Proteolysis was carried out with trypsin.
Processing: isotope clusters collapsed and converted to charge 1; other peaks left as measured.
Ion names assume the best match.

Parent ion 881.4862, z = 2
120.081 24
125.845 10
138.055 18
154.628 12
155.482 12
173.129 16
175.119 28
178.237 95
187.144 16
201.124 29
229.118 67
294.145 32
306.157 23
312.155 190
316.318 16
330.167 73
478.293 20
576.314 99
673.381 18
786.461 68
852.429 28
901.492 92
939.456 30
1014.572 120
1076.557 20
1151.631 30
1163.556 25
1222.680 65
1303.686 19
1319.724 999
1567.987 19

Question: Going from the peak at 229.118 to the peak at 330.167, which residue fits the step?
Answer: The gap is 101.049, which matches threonine (T), residue mass 101.048.

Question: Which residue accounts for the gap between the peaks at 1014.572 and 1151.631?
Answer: The gap amounts to 137.059; the matching residue is histidine (H) at residue mass 137.059.

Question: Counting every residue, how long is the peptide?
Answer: 15 residues long.

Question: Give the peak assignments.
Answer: 175.119: y1, 673.381: y5, 786.461: y6, 901.492: y7, 1014.572: y8, 1151.631: y9, 576.314: y9^2, 1222.680: y10, 1319.724: y11, 229.118: b2, 330.167: b3, 312.155: b3-H2O, 201.124: a2, 306.157: int(PAH), 120.081: Imm-F

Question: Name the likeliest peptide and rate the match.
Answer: EVTIPAHIDIFHLTR
Est. probability: 99%